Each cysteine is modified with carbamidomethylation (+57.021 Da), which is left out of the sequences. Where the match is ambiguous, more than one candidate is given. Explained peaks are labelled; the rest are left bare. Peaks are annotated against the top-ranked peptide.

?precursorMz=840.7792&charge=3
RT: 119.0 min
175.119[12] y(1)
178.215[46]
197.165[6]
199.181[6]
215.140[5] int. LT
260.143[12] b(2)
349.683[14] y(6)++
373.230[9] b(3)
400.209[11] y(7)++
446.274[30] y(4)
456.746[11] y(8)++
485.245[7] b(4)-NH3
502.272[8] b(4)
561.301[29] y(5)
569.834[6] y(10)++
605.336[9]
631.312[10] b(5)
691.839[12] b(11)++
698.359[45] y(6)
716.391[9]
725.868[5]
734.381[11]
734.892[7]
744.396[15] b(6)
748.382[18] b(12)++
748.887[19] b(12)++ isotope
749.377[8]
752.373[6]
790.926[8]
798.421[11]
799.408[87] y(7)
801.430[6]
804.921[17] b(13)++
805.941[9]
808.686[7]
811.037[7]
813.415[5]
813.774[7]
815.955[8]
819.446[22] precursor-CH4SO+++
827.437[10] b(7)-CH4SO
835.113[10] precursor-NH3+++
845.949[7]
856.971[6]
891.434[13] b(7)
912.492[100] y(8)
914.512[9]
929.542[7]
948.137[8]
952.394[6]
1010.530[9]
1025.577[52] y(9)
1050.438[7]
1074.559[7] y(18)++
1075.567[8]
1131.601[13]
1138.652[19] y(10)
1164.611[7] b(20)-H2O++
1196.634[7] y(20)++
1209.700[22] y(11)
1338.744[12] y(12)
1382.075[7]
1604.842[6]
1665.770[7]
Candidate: KMLEEIM(ox)KYEALILTHDASIR
Posterior probability: 99%
Elemental formula: C111H186N28O34S2; Order not shown by the fragments: K8-Y9, A18-I20

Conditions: This sample is of Macaca mulatta origin. Sample details: material: depleted plasma; health: cortical injury of primary motor cortex; time: 14 days after injury (before second infusion). Enzyme used for proteolysis: trypsin. Measured on Orbitrap Fusion Lumos (HCD).